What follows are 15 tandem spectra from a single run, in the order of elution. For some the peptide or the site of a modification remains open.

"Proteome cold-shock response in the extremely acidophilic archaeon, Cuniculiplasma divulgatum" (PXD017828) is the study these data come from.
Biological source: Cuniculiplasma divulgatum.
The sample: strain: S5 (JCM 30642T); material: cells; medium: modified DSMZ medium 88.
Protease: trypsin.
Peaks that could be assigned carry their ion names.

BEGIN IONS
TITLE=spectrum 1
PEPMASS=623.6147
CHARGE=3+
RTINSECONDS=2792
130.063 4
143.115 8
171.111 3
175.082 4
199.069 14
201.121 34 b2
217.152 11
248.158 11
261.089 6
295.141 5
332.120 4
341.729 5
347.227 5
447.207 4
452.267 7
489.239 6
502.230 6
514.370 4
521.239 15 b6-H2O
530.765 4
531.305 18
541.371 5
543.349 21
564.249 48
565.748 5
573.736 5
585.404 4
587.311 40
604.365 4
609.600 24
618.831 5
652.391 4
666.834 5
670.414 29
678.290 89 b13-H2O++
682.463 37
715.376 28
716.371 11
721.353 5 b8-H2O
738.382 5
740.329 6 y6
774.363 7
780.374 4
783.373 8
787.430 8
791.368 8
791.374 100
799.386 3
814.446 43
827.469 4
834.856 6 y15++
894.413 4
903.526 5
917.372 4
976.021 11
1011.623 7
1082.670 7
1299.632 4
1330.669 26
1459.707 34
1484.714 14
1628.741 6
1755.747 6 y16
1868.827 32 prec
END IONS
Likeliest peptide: LSGGSHLSVMC(+57.02)EDGYTR (confidence 60%)
Neutral mass: 1867.822 Da

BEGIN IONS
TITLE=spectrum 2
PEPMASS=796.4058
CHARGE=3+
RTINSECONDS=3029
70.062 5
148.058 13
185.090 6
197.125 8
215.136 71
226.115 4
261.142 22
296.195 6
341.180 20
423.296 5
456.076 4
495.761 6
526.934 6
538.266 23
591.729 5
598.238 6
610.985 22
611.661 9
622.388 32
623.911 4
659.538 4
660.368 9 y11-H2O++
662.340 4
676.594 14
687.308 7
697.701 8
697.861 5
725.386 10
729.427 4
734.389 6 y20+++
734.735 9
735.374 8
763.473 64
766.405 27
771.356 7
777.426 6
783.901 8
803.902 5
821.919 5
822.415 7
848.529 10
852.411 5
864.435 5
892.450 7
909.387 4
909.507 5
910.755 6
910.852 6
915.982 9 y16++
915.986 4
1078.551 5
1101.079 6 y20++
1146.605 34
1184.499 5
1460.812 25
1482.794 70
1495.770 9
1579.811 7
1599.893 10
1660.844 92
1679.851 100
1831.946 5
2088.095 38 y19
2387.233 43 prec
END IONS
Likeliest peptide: ADIGSLPGHTTVHEDVLNEVKR (confidence 60%); NIPFYDEMYIVDLIRKDNK with an M+1 precursor (confidence 10%)
Neutral mass: 2386.196 Da

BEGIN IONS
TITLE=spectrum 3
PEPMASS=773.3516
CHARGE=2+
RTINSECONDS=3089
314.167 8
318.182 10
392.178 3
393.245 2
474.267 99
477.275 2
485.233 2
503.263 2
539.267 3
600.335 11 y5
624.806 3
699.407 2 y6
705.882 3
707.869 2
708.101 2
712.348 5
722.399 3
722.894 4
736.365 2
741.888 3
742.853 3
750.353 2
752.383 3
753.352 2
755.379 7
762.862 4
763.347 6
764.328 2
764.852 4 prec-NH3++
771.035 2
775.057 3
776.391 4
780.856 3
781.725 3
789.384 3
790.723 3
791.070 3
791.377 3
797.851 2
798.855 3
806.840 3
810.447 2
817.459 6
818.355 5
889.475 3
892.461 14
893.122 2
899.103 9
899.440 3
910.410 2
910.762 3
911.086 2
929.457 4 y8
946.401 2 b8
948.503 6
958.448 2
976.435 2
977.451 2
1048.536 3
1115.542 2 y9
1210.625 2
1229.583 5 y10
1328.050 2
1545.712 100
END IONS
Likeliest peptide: TSQNWDDVPDQIK (confidence 90%)
Precursor mass error: -14.3 ppm
Bond coverage: 5 of 12
From protein: FeS assembly protein SufB (CPM_0641, A0A1N5TRN9)
Protein positions: 101-113
Organism: Cuniculiplasma divulgatum
Neutral mass: 1544.689 Da
Residues the ladder does not order: T1-Q3, P9-K13

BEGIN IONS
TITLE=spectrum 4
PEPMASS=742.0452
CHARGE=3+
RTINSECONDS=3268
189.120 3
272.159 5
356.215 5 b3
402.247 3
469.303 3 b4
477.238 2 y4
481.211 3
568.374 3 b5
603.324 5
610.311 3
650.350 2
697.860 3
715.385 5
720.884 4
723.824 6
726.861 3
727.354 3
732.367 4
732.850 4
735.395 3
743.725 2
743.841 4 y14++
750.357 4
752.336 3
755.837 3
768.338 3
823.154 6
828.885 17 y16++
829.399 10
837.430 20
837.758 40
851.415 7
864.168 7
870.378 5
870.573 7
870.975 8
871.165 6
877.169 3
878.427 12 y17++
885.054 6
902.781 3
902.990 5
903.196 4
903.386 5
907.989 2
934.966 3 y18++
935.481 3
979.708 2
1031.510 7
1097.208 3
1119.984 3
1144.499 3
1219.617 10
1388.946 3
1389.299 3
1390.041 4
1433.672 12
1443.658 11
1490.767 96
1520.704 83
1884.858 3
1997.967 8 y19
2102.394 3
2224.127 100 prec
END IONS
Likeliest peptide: IIEIVGIDEQADGGTHVSNTR (confidence 90%)
Precursor mass error: +0.3 ppm
Bond coverage: 6 of 20
From protein: Threonyl-and alanyl-tRNA synthetase second additional domain (CPM_0289, A0A1N5SQK9)
Protein positions: 195-215
Organism: Cuniculiplasma divulgatum
Neutral mass: 2223.114 Da
Residues the ladder does not order: G6-I7, D8-V17, S18-R21

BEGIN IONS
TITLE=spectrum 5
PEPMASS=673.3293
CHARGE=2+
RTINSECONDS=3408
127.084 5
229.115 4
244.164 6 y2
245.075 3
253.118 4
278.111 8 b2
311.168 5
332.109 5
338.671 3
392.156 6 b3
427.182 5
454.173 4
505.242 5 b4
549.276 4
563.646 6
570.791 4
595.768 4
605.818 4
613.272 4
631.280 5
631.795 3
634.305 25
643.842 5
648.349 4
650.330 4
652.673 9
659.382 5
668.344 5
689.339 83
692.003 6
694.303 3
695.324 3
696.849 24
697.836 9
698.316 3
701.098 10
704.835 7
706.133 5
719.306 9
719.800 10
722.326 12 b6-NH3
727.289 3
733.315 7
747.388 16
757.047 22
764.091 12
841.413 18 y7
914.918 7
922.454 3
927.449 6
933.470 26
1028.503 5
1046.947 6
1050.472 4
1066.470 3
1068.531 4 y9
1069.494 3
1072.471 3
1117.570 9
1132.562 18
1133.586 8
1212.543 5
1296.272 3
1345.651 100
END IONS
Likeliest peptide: YNNISFSEFPK (confidence 90%)
Precursor mass error: +6.7 ppm
Bond coverage: 4 of 10
From protein: Phosphatase (CPM_0802, A0A1N5U5P8)
Protein positions: 98-108
Organism: Cuniculiplasma divulgatum
Neutral mass: 1344.644 Da
Residues the ladder does not order: Y1-N2, S5-F9, P10-K11

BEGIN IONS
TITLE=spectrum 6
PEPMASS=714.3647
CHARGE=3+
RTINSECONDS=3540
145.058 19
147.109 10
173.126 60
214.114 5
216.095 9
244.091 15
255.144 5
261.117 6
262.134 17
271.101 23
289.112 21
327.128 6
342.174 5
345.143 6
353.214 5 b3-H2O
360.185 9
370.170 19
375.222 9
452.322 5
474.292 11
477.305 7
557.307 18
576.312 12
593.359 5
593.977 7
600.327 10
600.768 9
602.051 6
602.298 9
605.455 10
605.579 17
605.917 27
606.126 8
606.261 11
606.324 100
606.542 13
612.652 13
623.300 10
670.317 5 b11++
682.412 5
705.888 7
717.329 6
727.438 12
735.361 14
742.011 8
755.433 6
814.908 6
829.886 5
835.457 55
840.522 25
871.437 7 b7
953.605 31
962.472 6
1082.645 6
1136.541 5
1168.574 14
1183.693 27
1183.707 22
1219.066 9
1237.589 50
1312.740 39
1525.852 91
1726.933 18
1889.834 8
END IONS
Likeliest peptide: KLEIEEEPENQMNLIVGR (confidence 60%)
Neutral mass: 2140.072 Da

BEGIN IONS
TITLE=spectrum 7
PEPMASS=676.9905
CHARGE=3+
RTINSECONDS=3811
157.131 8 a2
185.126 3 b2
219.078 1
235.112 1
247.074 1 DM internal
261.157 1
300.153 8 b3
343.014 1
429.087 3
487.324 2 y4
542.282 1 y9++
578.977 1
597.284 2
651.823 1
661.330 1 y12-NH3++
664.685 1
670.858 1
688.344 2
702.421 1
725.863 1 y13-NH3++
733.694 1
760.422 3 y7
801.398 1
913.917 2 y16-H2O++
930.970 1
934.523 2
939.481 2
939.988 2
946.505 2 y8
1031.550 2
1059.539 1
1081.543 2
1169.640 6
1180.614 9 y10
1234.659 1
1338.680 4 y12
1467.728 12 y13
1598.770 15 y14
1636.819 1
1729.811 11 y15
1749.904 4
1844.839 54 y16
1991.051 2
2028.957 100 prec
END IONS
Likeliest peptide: ALDMMEGTPHWGTDLNIK (confidence 99%)
Precursor mass error: +2.6 ppm
Bond coverage: 10 of 17
From protein: Malate dehydrogenase (CPM_0403, A0A1N5T270)
Protein positions: 43-60
Organism: Cuniculiplasma divulgatum
Neutral mass: 2027.950 Da
Residues the ladder does not order: A1-L2, G7-T8, G12-D14, L15-K18

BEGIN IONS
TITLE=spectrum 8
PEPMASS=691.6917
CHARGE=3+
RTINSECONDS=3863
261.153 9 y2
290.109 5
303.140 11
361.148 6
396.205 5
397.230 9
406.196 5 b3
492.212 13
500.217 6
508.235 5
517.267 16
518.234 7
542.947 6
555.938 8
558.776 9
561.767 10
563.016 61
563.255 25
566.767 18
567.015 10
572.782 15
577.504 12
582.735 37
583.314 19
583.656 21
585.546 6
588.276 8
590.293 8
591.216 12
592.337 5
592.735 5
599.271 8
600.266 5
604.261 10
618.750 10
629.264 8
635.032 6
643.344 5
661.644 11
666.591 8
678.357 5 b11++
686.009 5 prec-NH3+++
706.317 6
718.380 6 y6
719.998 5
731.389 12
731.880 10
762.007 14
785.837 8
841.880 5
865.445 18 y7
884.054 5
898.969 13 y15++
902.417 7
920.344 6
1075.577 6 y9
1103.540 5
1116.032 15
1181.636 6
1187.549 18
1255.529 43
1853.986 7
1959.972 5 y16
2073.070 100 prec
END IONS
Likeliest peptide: LYEVEIHNPIFTEINNK (confidence 90%)
Precursor mass error: -2.2 ppm
Bond coverage: 7 of 16
Neutral mass: 2072.053 Da
Residues the ladder does not order: V4-N8, P9-I10, T12-N15, N16-K17

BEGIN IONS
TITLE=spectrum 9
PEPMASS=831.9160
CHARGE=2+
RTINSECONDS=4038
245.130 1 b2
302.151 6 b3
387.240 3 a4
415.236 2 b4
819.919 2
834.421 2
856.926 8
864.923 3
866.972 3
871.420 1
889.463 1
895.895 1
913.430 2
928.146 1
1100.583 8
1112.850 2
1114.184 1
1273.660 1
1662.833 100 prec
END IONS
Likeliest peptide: IMGLPDQMEMGTLVK (confidence 60%)
Neutral mass: 1661.817 Da

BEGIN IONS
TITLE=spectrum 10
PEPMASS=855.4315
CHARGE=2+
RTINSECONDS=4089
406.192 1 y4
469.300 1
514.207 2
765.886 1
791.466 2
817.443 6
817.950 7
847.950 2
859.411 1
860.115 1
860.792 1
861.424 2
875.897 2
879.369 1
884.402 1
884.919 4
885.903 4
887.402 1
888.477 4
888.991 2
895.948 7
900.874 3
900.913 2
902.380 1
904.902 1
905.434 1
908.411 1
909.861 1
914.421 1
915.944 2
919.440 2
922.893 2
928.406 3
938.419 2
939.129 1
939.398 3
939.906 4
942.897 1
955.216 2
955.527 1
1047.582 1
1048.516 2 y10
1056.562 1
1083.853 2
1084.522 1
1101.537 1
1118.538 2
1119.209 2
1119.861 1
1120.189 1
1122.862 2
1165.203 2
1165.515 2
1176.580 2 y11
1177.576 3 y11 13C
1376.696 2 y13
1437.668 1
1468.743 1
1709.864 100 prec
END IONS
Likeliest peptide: YGISIQDAETIISDGK (confidence 90%)
Precursor mass error: -2.0 ppm
Bond coverage: 4 of 15
From protein: Glutamyl-tRNA(Gln) amidotransferase subunit E (gatE, A0A1R4A958)
Protein positions: 454-469
Organism: Cuniculiplasma divulgatum
Neutral mass: 1708.848 Da
Residues the ladder does not order: Y1-I3, S4-I5, D7-I12, S13-K16

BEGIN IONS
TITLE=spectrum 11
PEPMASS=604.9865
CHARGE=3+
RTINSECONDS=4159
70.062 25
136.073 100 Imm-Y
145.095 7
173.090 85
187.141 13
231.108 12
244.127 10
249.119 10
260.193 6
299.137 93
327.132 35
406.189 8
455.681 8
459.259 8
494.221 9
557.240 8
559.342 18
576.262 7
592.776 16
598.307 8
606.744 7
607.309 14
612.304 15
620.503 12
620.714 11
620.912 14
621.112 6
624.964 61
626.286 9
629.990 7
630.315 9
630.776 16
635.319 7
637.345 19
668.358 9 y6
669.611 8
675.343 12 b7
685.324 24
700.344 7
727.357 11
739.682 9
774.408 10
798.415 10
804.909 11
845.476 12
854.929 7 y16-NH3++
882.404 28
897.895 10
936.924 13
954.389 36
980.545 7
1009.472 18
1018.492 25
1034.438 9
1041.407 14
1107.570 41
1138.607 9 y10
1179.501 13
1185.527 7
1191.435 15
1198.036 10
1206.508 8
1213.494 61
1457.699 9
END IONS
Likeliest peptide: SFAQAGIEDIIVTTGYK (confidence 60%)
Neutral mass: 1811.938 Da

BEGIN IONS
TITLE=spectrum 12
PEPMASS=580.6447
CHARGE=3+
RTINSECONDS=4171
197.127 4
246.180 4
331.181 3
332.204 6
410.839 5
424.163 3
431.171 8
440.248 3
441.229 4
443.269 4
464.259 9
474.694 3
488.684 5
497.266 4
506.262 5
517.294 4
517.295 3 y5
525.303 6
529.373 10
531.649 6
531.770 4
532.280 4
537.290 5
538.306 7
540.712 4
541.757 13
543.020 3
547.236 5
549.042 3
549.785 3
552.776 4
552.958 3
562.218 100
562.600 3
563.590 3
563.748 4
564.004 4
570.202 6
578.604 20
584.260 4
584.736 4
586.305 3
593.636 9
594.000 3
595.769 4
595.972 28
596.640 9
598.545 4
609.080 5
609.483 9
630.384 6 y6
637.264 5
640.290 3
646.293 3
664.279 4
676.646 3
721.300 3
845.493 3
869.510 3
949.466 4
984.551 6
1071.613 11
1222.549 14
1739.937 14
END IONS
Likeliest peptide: IKDSGSEFVFLADLAK (confidence 60%)
Neutral mass: 1738.912 Da

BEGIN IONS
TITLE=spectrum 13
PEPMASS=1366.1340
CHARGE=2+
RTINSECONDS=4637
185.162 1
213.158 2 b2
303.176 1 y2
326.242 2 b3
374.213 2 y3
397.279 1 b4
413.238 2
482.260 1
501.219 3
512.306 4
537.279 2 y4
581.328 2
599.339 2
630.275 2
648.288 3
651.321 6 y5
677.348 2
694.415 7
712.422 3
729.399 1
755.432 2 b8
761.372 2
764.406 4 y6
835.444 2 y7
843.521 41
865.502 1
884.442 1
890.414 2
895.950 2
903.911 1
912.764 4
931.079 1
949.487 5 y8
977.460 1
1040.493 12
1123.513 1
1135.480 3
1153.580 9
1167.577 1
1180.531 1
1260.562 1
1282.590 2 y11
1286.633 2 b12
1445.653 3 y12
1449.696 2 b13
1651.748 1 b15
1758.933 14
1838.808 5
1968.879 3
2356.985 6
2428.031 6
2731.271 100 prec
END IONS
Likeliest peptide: IVLASGDVEEC(+57.02)IYDSMNALNYAQR (confidence 85%)
Precursor mass error: -3.5 ppm
Bond coverage: 14 of 23
From protein: 2-oxoglutarate synthase subunit KorA (CPM_1378, A0A1N5VI61)
Protein positions: 378-401
Organism: Cuniculiplasma divulgatum
Neutral mass: 2730.253 Da
Residues the ladder does not order: I1-V2, S5-V8, E9-I12, D14-S15, Q23-R24

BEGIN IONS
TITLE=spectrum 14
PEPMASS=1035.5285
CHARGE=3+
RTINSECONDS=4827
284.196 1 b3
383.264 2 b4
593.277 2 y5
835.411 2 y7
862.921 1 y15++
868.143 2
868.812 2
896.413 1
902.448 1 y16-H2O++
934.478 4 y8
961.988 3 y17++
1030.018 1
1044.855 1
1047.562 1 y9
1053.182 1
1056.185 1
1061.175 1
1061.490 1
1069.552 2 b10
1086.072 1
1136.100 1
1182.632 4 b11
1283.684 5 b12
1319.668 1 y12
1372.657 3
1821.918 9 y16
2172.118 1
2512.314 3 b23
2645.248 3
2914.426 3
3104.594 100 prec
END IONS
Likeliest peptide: VIAVVDEEDVLTPLEYGNTIVEIDTETK (confidence 90%)
Precursor mass error: -2.0 ppm
Bond coverage: 11 of 27
From protein: NifX family protein (CPM_0276, A0A1N5SP87)
Protein positions: 3-30
Organism: Cuniculiplasma divulgatum
Neutral mass: 3103.564 Da
Residues the ladder does not order: V1-A3, V5-V10, L14-Y16, G17-T19, E22-I23, D24-K28

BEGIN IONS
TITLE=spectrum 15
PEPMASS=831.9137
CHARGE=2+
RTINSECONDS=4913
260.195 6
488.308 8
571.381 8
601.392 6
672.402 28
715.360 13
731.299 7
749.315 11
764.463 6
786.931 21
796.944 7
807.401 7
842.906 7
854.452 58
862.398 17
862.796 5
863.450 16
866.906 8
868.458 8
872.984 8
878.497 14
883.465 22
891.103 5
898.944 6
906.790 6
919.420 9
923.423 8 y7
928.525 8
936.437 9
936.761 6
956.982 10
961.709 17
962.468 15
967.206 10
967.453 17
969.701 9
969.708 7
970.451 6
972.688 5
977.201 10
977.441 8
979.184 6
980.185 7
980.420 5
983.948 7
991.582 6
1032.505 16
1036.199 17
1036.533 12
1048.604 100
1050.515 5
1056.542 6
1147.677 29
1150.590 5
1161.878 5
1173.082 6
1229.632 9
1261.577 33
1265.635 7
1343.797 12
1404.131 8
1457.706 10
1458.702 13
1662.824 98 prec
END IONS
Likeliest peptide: DLGLDLLEDEDFLR (confidence 60%)
Neutral mass: 1661.813 Da